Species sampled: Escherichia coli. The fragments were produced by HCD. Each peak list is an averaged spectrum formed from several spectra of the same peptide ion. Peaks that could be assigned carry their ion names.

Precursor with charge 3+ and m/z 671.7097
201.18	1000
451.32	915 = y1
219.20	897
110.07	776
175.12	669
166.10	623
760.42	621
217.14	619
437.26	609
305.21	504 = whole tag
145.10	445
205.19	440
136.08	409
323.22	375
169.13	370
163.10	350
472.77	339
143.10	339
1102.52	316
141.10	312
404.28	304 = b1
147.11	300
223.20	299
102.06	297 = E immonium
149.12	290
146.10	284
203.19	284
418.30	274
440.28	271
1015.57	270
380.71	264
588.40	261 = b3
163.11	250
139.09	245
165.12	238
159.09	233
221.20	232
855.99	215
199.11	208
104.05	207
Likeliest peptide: (+304.21)-VIAVEAEDSAC(+57.02)LK(+304.21)
Confidence in the match: 90%
PTMs: an iTRAQ 8-plex tag on the N-terminus, carbamidomethylation on C11 and an iTRAQ 8-plex tag on K13; Calculated mass: 2012.1074 Da; Protein: L-threonine dehydratase biosynthetic IlvA (ilvA, P04968); Protein's organism: Escherichia coli